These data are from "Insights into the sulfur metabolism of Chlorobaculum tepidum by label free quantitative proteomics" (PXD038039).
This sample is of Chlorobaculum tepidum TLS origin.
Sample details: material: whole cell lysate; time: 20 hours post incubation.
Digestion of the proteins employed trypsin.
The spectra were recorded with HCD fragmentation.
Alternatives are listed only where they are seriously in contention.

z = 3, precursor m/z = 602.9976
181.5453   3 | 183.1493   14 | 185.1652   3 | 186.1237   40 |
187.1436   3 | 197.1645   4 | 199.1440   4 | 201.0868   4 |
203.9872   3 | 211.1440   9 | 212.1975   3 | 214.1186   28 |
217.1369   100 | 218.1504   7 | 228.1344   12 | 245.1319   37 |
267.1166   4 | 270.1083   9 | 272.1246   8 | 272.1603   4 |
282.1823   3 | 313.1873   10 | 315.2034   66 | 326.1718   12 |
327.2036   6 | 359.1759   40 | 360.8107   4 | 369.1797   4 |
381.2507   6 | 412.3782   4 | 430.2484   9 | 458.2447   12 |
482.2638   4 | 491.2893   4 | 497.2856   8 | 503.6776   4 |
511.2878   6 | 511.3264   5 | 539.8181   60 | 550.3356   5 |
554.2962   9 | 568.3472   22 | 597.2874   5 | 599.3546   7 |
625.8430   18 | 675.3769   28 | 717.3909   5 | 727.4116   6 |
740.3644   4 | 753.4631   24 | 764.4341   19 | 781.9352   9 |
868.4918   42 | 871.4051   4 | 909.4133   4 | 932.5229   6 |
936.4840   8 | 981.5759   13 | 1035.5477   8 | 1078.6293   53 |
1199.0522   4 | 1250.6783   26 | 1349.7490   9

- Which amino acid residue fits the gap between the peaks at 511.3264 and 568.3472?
  They sit 57.0208 apart, and that matches glycine (G) (residue mass 57.0215).

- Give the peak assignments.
  218.1504 = y2 +AK, 315.2034 = y3 +P, 511.3264 = y5 +PV, 568.3472 = y6 +G, 753.4631 = y8 +GK, 868.4918 = y9 +D, 981.5759 = y10 +I, 491.2893 = y10^2, 1078.6293 = y11 +P, 539.8181 = y11^2, 1250.6783 = y13 +GD, 625.8430 = y13^2, 1349.7490 = y14 +V, 675.3769 = y14^2, 781.9352 = y16^2 +NV, 245.1319 = b2 +ML, 359.1759 = b3 +N, 458.2447 = b4 +V, 217.1369 = a2, 430.2484 = a4, 183.1493 = internal-PI-CO, 186.1237 = internal-GK, 199.1440 = internal-VV, 211.1440 = internal-PI, 214.1186 = internal-NV, 228.1344 = internal-LN, 270.1083 = internal-GDP, 272.1246 = internal-VGD, 313.1873 = internal-NVV, 326.1718 = internal-DPI, 327.2036 = internal-LNV, 369.1797 = internal-VGDP, 511.2878 = internal-PIDGK

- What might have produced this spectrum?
  #1 MLNVVGDPIDGKGPVPAK 99%